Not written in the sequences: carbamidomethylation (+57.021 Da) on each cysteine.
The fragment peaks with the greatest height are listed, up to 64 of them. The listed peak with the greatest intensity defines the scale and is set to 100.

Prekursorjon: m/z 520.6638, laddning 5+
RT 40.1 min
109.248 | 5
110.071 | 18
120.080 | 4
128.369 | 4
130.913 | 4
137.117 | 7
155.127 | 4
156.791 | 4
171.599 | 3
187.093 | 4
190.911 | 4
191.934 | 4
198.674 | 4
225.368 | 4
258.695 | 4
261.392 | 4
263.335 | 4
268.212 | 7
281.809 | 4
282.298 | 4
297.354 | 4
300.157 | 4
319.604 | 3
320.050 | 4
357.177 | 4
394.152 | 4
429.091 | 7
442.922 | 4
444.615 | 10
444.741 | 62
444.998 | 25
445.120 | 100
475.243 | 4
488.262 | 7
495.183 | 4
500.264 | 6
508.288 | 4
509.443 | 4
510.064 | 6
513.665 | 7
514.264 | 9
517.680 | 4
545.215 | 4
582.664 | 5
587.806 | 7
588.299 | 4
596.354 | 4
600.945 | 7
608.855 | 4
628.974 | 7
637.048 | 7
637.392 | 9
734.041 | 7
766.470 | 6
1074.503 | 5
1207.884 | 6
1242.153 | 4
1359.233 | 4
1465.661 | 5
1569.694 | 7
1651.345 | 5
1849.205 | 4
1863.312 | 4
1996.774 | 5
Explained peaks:
imm H: 110.07
imm F: 120.08
y1-H2O: 137.12
y1: 155.13
y2: 268.21
b5++: 300.16
b6++: 357.18
y4-NH3: 508.29
b9++: 514.26
y5: 596.35
Peptide call: HNLPHNSLNFVFHGGSGSTAQEIK(+8.01) - 0.80

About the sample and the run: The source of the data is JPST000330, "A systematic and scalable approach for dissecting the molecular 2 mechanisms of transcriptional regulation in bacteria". The analysed material came from Escherichia coli. Enzymatic digestion was performed using trypsin. Peptides were fragmented with HCD and the spectra were recorded on LTQ Orbitrap Elite.